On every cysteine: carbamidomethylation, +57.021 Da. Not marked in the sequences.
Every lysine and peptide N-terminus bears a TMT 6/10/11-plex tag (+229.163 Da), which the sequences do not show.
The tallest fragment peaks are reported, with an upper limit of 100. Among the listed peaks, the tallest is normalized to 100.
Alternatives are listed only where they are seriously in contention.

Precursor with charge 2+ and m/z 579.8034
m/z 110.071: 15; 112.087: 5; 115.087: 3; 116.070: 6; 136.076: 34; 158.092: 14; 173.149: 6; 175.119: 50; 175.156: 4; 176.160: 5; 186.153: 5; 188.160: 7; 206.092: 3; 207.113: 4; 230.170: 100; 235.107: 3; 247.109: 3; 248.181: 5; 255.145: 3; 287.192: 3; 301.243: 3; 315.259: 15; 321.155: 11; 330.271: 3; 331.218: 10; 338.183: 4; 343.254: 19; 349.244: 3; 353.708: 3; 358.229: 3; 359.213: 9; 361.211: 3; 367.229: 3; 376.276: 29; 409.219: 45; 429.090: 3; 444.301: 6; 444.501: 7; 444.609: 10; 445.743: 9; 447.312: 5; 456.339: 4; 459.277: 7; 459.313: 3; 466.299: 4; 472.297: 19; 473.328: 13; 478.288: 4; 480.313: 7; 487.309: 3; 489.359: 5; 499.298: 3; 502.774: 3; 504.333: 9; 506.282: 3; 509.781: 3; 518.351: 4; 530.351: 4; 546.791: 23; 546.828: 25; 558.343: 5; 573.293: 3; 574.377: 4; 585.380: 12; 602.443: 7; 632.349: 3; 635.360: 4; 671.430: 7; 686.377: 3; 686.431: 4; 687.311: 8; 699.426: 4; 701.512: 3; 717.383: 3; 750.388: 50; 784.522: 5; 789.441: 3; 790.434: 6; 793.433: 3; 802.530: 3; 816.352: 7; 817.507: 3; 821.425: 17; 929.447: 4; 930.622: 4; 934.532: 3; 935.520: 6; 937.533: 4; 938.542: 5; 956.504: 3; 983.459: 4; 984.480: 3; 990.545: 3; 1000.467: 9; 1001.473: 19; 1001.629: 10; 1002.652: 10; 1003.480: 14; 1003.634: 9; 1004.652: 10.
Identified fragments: 175.119 = y1; 338.183 = y2; 409.219 = y3; 687.311 = y5; 816.352 = y6; 343.254 = b1; 472.297 = b2; 635.360 = b3; 750.388 = b4; 821.425 = b5; 984.480 = b6; 158.092 = y1-NH3; 321.155 = y2-NH3; 315.259 = a1; 444.301 = a2; 793.433 = a5; 112.087 = R-NH3 immonium; 136.076 = Y immonium; 230.170 = whole tag
Top candidate: IEYDAYR - 65% / LEYDAYR - 30%
The I/L forms fit the peaks equally well.
Measured neutral mass: 1157.592 Da

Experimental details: The origin of the sample is Rattus norvegicus. The proteins were cleaved with trypsin. Spectra from LTQ Orbitrap Elite.